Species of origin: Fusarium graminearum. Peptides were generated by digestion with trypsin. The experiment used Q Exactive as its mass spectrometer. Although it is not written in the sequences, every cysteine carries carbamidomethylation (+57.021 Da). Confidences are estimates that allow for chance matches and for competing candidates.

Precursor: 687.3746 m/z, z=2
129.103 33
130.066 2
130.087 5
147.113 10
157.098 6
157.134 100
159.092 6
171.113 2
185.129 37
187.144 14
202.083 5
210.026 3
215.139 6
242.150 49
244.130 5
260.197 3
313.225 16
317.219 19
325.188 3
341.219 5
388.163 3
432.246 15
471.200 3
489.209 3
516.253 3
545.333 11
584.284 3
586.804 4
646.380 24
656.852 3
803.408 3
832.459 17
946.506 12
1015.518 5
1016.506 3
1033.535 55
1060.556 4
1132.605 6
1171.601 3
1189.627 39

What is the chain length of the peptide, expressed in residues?
Its length is 13 residues.

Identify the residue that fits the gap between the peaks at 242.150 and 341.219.
They sit 99.069 apart, and that matches valine (V) (residue mass 99.068).

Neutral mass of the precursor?
Using (m/z − 1.00728) × 2, the mass is 1372.735 Da.

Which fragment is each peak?
147.113 -> y1 +K, 260.197 -> y2 +L, 317.219 -> y3 +G, 432.246 -> y4 +D, 545.333 -> y5 +I, 646.380 -> y6 +T, 832.459 -> y7 +W, 946.506 -> y8 +N, 1033.535 -> y9 +S, 1132.605 -> y10 +V, 1189.627 -> y11 +G, 185.129 -> b2 +AI, 242.150 -> b3 +G, 341.219 -> b4 +V, 129.103 -> y1-H2O, 130.087 -> y1-NH3, 1015.518 -> y9-H2O, 1016.506 -> y9-NH3, 586.804 -> y11-NH3++, 157.134 -> a2, 313.225 -> a4, 157.098 -> internal GV, 171.113 -> internal IG, 187.144 -> internal TI-CO, 202.083 -> internal SN, 215.139 -> internal TI, 244.130 -> internal GVS, 388.163 -> internal SNW, 489.209 -> internal SNWT, 159.092 -> immonium W

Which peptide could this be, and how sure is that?
AIGVSNWTIDGLK
Reliability: confident

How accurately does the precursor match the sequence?
The m/z calculates to 687.3748, so the error is -0.3 ppm.

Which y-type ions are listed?
y1, y2, y3, y4, y5, y6, y7, y8, y9, y10 and y11.